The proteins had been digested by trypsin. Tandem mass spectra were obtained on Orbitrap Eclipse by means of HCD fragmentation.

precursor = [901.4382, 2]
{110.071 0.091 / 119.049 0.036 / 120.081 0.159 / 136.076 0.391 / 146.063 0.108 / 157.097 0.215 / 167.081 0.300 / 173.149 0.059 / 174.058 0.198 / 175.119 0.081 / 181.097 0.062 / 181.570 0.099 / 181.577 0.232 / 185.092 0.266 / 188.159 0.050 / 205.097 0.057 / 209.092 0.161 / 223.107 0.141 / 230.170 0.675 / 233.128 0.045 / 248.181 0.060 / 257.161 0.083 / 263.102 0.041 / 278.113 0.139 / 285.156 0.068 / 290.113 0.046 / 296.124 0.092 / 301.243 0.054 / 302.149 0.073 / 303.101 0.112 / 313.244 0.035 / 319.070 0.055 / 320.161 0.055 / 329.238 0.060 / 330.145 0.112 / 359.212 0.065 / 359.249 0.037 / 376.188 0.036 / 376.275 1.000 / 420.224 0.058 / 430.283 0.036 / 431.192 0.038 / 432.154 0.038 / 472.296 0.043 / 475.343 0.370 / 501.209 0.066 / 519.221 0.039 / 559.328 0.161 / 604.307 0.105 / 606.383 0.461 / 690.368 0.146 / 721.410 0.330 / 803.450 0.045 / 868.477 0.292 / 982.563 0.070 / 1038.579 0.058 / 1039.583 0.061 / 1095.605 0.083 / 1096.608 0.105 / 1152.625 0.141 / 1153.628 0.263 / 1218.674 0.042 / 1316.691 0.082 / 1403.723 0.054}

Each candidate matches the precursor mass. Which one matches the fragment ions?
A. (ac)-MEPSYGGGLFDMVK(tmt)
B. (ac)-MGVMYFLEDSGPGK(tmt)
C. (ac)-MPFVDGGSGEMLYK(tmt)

Candidate A, (ac)-MEPSYGGGLFDMVK(tmt). Looking at matched b and y ions, we get 10 for A, 3 for B and 2 for C.

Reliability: 0.99
Ion assignments: 120.081 -> F immonium, 136.076 -> Y immonium, 146.063 -> a1, 157.097 -> int(PS-CO), 167.081 -> int(PS-H2O), 174.058 -> b1, 185.092 -> int(PS), 230.170 -> whole tag, 263.102 -> int(FD), 278.113 -> int(YGG), 285.156 -> int(GGGL), 303.101 -> b2, 359.249 -> y1-NH3, 376.188 -> int(LFD), 376.275 -> y1, 475.343 -> y2, 519.221 -> int(PSYGGG), 606.383 -> y3, 721.410 -> y4, 868.477 -> y5, 1038.579 -> y7, 1039.583 -> y7 iso1, 1095.605 -> y8, 1096.608 -> y8 iso1, 1152.625 -> y9